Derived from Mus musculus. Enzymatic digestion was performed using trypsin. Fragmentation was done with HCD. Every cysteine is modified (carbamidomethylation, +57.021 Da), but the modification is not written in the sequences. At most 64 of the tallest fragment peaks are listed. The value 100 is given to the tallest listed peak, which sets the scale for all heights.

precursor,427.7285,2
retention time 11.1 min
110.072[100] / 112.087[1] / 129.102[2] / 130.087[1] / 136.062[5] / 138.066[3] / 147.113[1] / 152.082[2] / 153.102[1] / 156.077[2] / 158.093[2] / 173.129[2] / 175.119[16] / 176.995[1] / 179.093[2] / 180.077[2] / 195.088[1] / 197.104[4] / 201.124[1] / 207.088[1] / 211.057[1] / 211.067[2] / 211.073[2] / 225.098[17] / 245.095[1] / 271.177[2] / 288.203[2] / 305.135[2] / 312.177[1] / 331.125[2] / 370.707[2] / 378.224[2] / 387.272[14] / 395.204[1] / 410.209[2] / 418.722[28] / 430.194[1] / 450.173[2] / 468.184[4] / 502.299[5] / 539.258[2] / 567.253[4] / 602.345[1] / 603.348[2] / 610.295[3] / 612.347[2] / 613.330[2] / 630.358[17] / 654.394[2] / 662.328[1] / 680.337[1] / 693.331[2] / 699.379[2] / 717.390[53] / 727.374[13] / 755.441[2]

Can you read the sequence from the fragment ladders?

From precursor m/z 427.7285 and charge 2+, the neutral mass comes to 853.442 Da.

y series, read from the C-terminus, beginning at water plus a proton (19.018):
y1 175.119: +156.101 = R
y2 288.203: +113.084 = L/I
y3 387.272: +99.069 = V
y4 502.299: +115.027 = D
y5 630.358: +128.059 = Q
y6 717.390: +87.032 = S
From: last y ion; to: whole peptide (MH+); difference: 137.06 = H

Start at 1.007 (a proton) and follow the b series from the N-terminus:
b2 225.098: +224.091 = possibly H + S
b4 468.184: +243.086 = possibly D + Q, or E + N, or G + W
b5 567.253: +99.069 = V
b6 680.337: +113.084 = L/I
Spacing between the final b ion and MH+ minus water: 156.10 = R

HSQDVLR is the matched peptide, and its calculated mass is 853.441 Da. The steps do not tell L from I, so the letters chosen there are not shown by the ladders.

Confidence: near certain
Annotation: 110.07 imm(H), 112.09 imm(R-NH3), 158.09 y1-NH3+, 175.12 y1+, 197.10 a2+, 207.09 b2-H2O+, 225.10 b2+, 271.18 y2-NH3+, 288.20 y2+, 331.13 int(SQD), 387.27 y3+, 418.72 precursor-H2O++, 430.19 int(SQDV), 450.17 b4-H2O+, 468.18 b4+, 502.30 y4+, 539.26 a5+, 567.25 b5+, 612.35 y5-H2O+, 613.33 y5-NH3+, 630.36 y5+, 662.33 b6-H2O+, 680.34 b6+, 699.38 y6-H2O+, 717.39 y6+